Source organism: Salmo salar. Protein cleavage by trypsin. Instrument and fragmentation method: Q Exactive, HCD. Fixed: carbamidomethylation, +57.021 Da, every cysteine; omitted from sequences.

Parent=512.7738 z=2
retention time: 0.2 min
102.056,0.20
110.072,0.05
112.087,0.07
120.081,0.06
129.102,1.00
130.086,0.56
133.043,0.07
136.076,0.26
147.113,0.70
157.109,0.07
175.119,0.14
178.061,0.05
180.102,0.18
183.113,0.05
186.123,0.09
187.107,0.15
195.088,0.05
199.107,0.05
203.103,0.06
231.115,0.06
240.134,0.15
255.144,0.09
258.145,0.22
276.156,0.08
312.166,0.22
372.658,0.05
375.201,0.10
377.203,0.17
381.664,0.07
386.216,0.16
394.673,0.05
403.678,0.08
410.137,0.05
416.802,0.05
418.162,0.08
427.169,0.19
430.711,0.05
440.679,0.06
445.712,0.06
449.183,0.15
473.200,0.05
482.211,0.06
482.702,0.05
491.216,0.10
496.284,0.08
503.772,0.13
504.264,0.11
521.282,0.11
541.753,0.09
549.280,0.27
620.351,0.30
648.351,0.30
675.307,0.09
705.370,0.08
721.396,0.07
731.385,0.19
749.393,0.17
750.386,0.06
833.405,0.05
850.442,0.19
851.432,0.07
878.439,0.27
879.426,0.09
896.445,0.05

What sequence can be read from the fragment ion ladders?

The precursor, m/z 512.7738 with charge state 2+, has neutral mass 1023.533 Da.

The y series goes from the C-terminus, and its starting value is water plus a proton (19.018):
y1 147.113: +128.095 = K
y2 276.156: +129.043 = E
y3 377.203: +101.047 = T
The gap from the last y ion to the whole peptide (MH+) is 647.34, which corresponds to a stretch that the mass alone does not identify

Start at 1.007 (a proton) and follow the b series from the N-terminus:
b 386.216: +385.209 = a stretch that the mass alone does not identify
b 549.280: +163.064 = Y
b 648.351: +99.071 = V
b 749.393: +101.042 = T
b 878.439: +129.046 = E
How far from the last b ion to MH+ minus water? 128.09 = K

So far the sequence reads <385.209>YVTEK, with masses in place of the unread parts.

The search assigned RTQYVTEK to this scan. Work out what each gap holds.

385.209 Da is RTQ, whose residues add up to 385.207.
Its calculated mass is 1023.535 Da, and the precursor gives 1023.533.

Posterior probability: 98%
Fragment annotation:
102.06 → Imm-E
112.09 → Imm-R-NH3
129.10 → y1-H2O+
130.09 → y1-NH3+
136.08 → Imm-Y
147.11 → y1+
258.15 → y2-H2O+
276.16 → y2+
375.20 → b6++
377.20 → y3+
386.22 → b3+
503.77 → p-H2O++
504.26 → p-NH3++
521.28 → a4+
549.28 → b4+
620.35 → a5+
648.35 → b5+
721.40 → a6+
731.39 → b6-H2O+
749.39 → b6+
850.44 → a7+
878.44 → b7+